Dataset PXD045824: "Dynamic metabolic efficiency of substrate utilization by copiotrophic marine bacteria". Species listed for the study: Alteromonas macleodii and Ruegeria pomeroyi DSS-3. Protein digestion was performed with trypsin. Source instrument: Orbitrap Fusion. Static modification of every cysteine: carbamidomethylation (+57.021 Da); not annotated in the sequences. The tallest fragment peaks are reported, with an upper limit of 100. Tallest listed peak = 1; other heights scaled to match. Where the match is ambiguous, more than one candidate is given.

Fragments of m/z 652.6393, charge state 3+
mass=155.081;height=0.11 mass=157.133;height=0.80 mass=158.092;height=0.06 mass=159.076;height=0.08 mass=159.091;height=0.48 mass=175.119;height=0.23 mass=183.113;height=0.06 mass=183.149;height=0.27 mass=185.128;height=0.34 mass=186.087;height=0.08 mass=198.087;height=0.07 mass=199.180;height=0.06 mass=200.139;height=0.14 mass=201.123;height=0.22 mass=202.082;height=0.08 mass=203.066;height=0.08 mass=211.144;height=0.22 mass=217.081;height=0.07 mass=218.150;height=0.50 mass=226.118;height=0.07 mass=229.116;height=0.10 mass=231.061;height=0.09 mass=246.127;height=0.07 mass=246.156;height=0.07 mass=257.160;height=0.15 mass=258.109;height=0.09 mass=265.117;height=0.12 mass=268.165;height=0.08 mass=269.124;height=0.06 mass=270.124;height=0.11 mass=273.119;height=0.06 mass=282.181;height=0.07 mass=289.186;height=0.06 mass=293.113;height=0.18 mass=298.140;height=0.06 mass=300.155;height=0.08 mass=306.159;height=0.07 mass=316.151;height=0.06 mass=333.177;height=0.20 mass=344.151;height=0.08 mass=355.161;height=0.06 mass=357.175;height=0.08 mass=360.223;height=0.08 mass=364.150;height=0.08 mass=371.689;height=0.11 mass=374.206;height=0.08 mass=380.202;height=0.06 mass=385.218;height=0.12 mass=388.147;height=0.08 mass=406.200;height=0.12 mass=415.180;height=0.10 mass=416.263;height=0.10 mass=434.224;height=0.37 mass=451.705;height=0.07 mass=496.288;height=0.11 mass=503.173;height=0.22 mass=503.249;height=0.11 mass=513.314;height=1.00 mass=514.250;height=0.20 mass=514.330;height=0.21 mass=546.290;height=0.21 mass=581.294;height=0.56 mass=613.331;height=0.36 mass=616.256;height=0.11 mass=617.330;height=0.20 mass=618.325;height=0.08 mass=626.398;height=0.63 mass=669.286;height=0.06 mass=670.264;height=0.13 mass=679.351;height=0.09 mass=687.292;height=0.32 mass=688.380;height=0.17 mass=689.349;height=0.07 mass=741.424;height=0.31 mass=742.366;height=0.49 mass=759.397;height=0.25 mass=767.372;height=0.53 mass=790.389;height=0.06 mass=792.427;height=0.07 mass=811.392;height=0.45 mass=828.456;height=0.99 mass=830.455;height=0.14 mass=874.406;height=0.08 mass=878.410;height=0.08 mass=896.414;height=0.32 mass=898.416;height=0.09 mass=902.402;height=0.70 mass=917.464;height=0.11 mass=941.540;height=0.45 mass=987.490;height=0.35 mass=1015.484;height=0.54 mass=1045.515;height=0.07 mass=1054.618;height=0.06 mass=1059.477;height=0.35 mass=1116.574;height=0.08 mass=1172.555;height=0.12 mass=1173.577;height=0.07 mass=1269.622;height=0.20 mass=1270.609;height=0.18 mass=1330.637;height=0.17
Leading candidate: ALDDSNAPLYEWFTDAK
Certainty: 99%
Competing matches: n/a
Theoretical neutral mass: 1954.8949 Da | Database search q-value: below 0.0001 | Protein match: Propionate--CoA ligase (prpE, Q5LPB4) | Organism: Ruegeria pomeroyi | Order not fixed by the main ion series: A1-L2, S5-N6, A16-K17
Fragment matches: {"a2": 157.133, "imm W": 159.091, "b2": 185.128, "y2-18": 200.139, "y2-17": 201.123, "y2": 218.150, "int SNA": 273.119, "int APL": 282.181, "b3": 300.155, "y3-17": 316.151, "y3": 333.177, "int FTD": 364.150, "int PLY": 374.206, "int DSNA": 388.147, "b4": 415.180, "y4": 434.224, "int PLYE": 503.249, "y5": 581.294, "b6": 616.256, "b7-18": 669.286, "b7-17": 670.264, "b7": 687.292, "y6": 767.372, "y7-18": 878.410, "y7": 896.414, "y8": 1059.477, "y9": 1172.555, "y10": 1269.622}
Apparently also in the isolation window: RLDEVECIISDLPGIAR (3+, m/z 652.68): y1 175.119, y2 246.156, b3 385.218, y4 416.263, y5 513.314, b5 613.331, y6 626.398, y7 741.424, y8 828.456, b7 902.402, y9 941.540, b8 1015.484, y10 1054.618, b11 1330.637